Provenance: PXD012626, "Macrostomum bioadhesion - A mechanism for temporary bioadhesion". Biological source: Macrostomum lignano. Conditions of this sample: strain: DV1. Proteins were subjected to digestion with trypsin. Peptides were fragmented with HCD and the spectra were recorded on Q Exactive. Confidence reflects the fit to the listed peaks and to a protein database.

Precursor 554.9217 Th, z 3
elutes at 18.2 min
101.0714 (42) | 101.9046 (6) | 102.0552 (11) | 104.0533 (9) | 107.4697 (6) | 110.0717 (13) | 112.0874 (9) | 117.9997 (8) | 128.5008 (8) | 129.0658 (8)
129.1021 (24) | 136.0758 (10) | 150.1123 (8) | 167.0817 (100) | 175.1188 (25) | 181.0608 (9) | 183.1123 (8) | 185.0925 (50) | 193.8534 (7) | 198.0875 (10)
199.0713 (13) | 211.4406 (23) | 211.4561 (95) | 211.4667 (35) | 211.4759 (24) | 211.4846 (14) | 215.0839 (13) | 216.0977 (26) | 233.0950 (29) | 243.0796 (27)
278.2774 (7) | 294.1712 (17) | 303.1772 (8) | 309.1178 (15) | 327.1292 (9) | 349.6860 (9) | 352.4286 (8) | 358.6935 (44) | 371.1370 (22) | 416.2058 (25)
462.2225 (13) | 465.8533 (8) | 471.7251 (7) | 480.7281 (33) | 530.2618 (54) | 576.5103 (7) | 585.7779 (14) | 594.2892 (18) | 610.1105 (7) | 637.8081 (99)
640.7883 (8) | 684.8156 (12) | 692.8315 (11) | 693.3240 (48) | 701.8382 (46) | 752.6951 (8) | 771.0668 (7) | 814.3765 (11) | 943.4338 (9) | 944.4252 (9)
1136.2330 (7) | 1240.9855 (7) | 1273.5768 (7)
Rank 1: EMQSQVEDEQRQR, 99%
Modified residues: none
Bond coverage: 10 of 12
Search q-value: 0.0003
Assignments: 101.0714 Q immonium; 102.0552 a_1+; 104.0533 M immonium; 112.0874 R-NH3 immonium; 175.1188 y_1+; 198.0875 internal QS-H2O; 216.0977 internal QS; 233.0950 a_2+; 243.0796 b_2-H2O+; 294.1712 y_4++; 303.1772 y_2+; 349.6860 y_5-H2O++; 358.6935 y_5++; 371.1370 b_3-H2O+; 416.2058 y_6++; 471.7251 y_7-H2O++; 480.7281 y_7++; 530.2618 y_8++; 585.7779 y_9-NH3++; 594.2892 y_9++; 637.8081 y_10++; 692.8315 y_11-H2O++; 693.3240 y_11-NH3++; 701.8382 y_11++; 814.3765 y_6-NH3+